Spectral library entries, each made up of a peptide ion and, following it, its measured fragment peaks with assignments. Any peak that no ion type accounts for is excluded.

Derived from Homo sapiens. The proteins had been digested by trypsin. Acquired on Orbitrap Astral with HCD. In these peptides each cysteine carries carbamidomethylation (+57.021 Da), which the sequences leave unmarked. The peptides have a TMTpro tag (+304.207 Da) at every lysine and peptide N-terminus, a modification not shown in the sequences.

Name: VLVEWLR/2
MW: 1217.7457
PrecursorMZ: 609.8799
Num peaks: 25
158.092 9 y1-NH3
159.091 57 imm W
175.119 100 y1
213.161 7 int(LV)
271.176 21 y2-NH3
288.202 9 y2
300.169 6 int(WL)
305.213 17 whole tag
342.202 10 int(LVE)
376.287 17 a1
404.282 37 b1
415.195 6 int(VEW)
457.253 21 y3-NH3
474.281 56 y3
517.367 29 b2
528.279 9 int(LVEW)
603.325 15 y4
616.433 31 b3
702.389 10 y5
717.480 7 a4
745.476 80 b4
815.475 23 y6
903.557 5 a5
931.563 19 b5
1044.639 12 b6
ID confidence: very strong

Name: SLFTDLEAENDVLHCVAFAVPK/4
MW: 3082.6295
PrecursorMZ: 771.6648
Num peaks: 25
110.072 8 imm H
120.080 64 imm F
201.086 6 int(EA)
217.081 6 int(TD)
219.112 9 int(AF)
243.133 7 int(LE)
274.689 17 y2++
305.214 5 whole tag
451.318 14 y1
468.202 6 int(HCVA)
505.328 11 b2
548.370 100 y2
652.398 12 b3
753.447 9 b4
868.472 30 b5
944.979 11 b14++
981.563 10 b6
1016.485 8 b15-NH3++
1024.999 21 b15++
1074.541 14 b16++
1101.547 4 b17-NH3++
1110.051 27 b17++
1110.597 10 b7
1539.763 8 b11
1638.827 6 b12
ID confidence: very strong

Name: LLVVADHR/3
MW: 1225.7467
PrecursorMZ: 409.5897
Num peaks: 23
110.071 8 imm H
156.592 6 y2++
175.118 26 y1
214.105 2 y3++
249.624 7 y4++
294.166 9 y2-H2O
295.152 5 y2-NH3
299.157 6 y5++
305.213 12 whole tag
312.177 100 y2
390.302 12 a1
418.297 82 b1
427.206 6 y3
480.231 3 y4-H2O
498.239 21 y4
503.390 8 a2
531.381 93 b2
579.297 3 y5-H2O
580.280 3 y5-NH3
597.310 35 y5
602.454 5 a3
630.450 45 b3
696.377 5 y6
ID confidence: very strong

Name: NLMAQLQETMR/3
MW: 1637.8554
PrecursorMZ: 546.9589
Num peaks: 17
158.091 8 y1-NH3
175.119 14 y1
332.659 10 y5++
407.206 8 y3
419.260 19 b1
504.345 51 a2
532.340 100 b2
536.254 16 y4
647.278 15 y5-NH3
663.381 43 b3
664.320 49 y5
734.420 11 b4
777.393 20 y6
862.482 17 b5
887.439 8 y7-H2O
975.553 8 b6
976.489 15 y8
ID confidence: very strong